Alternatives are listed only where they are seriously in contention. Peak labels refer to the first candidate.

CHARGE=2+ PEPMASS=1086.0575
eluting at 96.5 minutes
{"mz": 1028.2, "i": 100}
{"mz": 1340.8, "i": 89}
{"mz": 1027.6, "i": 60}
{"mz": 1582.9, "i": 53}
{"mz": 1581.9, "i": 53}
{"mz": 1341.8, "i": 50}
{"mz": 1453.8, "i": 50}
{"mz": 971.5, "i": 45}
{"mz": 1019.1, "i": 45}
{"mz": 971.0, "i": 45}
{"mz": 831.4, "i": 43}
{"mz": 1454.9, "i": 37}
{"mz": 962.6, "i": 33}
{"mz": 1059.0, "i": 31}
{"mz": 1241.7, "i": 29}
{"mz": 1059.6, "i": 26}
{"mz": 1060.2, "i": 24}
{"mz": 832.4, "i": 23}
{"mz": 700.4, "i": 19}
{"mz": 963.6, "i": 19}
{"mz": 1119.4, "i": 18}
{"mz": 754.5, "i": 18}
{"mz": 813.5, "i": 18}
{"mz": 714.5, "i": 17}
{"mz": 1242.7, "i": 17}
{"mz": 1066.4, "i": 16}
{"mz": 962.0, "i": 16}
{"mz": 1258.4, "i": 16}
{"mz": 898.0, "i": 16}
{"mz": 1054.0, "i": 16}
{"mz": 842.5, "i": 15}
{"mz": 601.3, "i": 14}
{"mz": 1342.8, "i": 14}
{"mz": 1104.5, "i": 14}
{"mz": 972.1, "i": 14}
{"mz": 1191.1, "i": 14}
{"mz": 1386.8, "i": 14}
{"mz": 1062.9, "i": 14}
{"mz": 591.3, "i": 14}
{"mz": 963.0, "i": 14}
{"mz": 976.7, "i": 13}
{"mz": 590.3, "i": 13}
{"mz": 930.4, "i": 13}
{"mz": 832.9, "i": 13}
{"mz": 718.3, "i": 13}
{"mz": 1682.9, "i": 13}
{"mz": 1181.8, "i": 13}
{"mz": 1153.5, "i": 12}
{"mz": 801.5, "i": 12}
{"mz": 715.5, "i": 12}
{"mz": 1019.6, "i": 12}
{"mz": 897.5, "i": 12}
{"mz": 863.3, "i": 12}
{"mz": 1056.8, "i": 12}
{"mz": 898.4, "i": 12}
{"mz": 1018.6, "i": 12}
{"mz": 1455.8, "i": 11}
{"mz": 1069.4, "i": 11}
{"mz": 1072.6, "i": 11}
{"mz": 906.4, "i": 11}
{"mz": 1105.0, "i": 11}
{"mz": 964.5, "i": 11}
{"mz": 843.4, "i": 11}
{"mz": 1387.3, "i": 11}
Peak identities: y5 (590.3), y7 +LQ (831.4), y8 +V (930.4), b3 +(+304.21)-TQG (591.3), b9 (1241.7), b10 +V (1340.8), b11 +L (1453.8), b12 +Q (1581.9), b13 +T (1682.9), y6-H2O (700.4), y7-H2O (813.5), y6 or b5-NH3 (718.3), y7 iso1 (832.4), b9 iso1 (1242.7), b10 iso1 (1341.8), b11 iso1 (1454.9), b12 iso1 (1582.9)
Suggested sequence: (+304.21)-TQGGSQTNYVLQTEELV, confident, 99%
Calculated monoisotopic mass: 2170.1078 Da | Mass error: -3.4 ppm | Intensity explained: 37% | Backbone bonds with an ion: 6 of 16 | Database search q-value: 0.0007

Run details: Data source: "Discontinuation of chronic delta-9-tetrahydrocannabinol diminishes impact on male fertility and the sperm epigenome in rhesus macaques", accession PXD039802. Species sampled: Macaca mulatta. Sample details: run type: fraction series; material: seminal fluid; mixed conditions: pre-THC, moderate THC, heavy THC and post-discontinuation samples plus pooled reference. The protease used was trypsin. Measurements were performed with Orbitrap Fusion as the instrument. MS2 resolution: low (0.5 m/z tolerance).